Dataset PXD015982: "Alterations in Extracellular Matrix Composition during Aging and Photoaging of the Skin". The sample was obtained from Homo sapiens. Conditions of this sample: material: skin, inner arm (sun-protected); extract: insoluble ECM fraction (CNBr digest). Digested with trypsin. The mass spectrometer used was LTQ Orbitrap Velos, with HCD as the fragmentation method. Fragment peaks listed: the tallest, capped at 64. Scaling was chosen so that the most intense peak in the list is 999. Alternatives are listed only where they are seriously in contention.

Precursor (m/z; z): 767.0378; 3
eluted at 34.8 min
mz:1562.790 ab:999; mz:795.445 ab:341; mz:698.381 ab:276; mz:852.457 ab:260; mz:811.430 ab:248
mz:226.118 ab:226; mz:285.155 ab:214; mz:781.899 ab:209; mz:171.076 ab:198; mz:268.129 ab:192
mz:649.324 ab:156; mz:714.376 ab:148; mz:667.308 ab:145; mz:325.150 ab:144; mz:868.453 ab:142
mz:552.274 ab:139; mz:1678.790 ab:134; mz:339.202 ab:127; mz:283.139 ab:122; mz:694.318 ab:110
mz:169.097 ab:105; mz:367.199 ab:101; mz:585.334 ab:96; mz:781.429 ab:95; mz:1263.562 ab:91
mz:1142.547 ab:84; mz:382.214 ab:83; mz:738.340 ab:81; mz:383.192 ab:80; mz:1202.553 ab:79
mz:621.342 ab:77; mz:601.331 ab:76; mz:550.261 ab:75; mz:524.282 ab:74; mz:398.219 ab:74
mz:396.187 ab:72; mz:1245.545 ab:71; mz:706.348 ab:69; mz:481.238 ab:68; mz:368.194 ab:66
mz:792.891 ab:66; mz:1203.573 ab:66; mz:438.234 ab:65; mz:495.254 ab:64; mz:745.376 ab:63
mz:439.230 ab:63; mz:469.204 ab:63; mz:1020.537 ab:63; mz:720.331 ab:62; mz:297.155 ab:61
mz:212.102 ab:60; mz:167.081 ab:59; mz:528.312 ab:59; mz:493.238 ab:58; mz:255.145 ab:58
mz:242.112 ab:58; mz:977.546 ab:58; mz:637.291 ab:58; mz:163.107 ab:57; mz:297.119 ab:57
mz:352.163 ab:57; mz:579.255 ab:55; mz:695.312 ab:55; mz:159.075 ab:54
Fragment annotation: 528.312 is y5; 585.334 is y6 +G; 698.381 is y7 +P(+15.99); 398.219 is y8(2+) +P; 852.457 is y9 +G; 667.308 is b8; 738.340 is b9 +A; 1263.562 is b16; 720.331 is b9-H2O; 1245.545 is b16-H2O; 159.075 is a2; 212.102 is int(GGP); 226.118 is int(AGP); 242.112 is int(GP(+15.99)A); 268.129 is int(GPP(+15.99)); 283.139 is int(GPQ); 285.155 is int(QGV); 325.150 is int(GGPP(+15.99)); 367.199 is int(PP(+15.99)GV); 396.187 is int(P(+15.99)GPQ); 438.234 is int(PP(+15.99)GVA); 469.204 is int(PP(+15.99)GGSG); 493.238 is int(PP(+15.99)GPQ); 495.254 is int(PP(+15.99)GVAG); 550.261 is int(PP(+15.99)GPQG); 552.274 is int(P(+15.99)GPQGV)
Match: GEGGPP(+15.99)GVAGPP(+15.99)GGSGP(+15.99)AGPP(+15.99)GPQGVK
Reliability: very low, 15%
Competing matches: GEGGPP(+15.99)GVAGPP(+15.99)GGSGPAGP(+15.99)P(+15.99)GPQGVK (very low, 10%); GEGGPP(+15.99)GVAGP(+15.99)P(+15.99)GGSGPAGPP(+15.99)GPQGVK (very low, 10%)